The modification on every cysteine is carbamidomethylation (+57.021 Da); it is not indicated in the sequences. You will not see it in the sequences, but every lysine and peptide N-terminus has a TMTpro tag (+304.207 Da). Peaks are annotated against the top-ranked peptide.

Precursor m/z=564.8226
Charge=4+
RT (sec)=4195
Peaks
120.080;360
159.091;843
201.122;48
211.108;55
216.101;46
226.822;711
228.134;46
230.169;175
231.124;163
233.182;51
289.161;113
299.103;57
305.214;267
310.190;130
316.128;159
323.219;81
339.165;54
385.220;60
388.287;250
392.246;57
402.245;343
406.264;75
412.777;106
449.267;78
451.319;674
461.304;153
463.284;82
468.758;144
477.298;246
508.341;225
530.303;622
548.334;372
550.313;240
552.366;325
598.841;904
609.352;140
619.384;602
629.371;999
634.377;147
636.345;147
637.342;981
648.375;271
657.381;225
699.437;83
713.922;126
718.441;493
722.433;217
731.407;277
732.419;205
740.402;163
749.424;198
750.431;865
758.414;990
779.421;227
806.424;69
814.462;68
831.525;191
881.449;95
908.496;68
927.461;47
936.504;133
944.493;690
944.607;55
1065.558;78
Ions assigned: 120.080 = F immonium, 305.214 = intact tag, 392.246 = b1, 412.777 = b2^2, 451.319 = y1, 477.298 = b3^2, 552.366 = y2, 598.841 = b5^2, 648.375 = b6^2, 699.437 = y3, 779.421 = b8^2, 814.462 = y4
Plausible peptides: {"SKEENVFDFTK": "99%"}
PTMs: only the fixed ones | Calculated monoisotopic mass: 2255.2619 Da | Error: -0.3 ppm | Matched intensity: 21% | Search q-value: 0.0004 | Source protein: DNA polymerase III subunit delta (Bd1464, Q6MN02) | Protein positions: 207-217 | Neutral mass: 2255.261 Da

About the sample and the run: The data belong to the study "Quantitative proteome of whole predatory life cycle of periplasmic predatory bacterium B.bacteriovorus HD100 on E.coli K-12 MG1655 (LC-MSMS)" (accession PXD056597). Biological source: Bdellovibrio bacteriovorus HD100. Experimental condition: strain: HD100 and K-12 MG1655; material: cell pellet; genotype: wild type; medium: Ca/HEPES buffer. The enzyme used for digestion was trypsin. Which instrument? Orbitrap Fusion Lumos.